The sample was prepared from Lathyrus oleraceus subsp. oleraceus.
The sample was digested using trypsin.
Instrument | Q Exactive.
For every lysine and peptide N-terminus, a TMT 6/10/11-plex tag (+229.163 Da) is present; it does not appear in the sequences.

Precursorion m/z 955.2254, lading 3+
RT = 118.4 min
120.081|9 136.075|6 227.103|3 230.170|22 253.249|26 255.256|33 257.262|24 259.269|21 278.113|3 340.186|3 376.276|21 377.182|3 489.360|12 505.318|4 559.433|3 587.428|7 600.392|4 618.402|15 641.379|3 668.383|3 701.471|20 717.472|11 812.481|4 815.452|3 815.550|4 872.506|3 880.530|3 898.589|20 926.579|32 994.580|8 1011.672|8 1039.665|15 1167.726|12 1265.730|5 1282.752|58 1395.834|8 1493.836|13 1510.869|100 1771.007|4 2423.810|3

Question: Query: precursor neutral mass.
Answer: Using (m/z − 1.00728) × 3, the mass is 2862.654 Da.

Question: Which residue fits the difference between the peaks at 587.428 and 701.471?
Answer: A residue mass of 114.043, that of asparagine (N), matches the observed gap of 114.043.

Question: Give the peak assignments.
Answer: imm. F at 120.08; imm. Y at 136.08; cleaved tag at 230.17; int. NY at 278.11; y1 at 376.28; int. VNY at 377.18; y2 at 489.36; a1 at 559.43; b1 at 587.43; y3-H2O at 600.39; y3 at 618.40; b2 at 701.47; y4 at 717.47; b10++ at 812.48; y5 at 880.53; a4 at 898.59; b4 at 926.58; y6 at 994.58; a5 at 1011.67; b5 at 1039.67; b6 at 1167.73; b7-NH3 at 1265.73; b7 at 1282.75; b8 at 1395.83; b9-NH3 at 1493.84; b9 at 1510.87; b11 at 1771.01

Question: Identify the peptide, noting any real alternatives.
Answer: KNPQLQDLDIFVNYVEIK
Estimated probability: 99%
Other possibilities: nothing close